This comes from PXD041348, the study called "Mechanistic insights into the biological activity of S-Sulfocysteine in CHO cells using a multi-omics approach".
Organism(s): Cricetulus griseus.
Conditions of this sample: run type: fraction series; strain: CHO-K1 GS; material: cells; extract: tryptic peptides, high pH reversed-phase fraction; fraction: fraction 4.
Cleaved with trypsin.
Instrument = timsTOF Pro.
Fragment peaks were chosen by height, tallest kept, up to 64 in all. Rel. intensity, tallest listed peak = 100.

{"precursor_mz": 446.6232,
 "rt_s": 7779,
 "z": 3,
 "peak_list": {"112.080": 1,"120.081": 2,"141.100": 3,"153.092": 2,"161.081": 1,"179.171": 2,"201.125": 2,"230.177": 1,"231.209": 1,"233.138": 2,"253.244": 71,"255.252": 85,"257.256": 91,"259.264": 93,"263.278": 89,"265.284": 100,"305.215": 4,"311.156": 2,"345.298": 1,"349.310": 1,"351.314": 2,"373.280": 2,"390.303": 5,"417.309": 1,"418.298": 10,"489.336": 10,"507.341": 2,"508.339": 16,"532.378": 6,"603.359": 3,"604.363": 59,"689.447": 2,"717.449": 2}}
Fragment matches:
- y2 +GK(+304.21), 508.339
- b1 +(+304.21)-L, 418.298
- b2 +A, 489.336
- b3 +D, 604.363
- b4 +L, 717.449
- a1, 390.303
- intact tag, 305.215
Call: (+304.21)-LADLLGK(+304.21)
P(correct): 95%
Modified residues: a TMTpro tag on the N-terminus and a TMTpro tag on K7
Intensity explained: 16%
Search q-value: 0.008
Order not shown by the fragments: G6-K7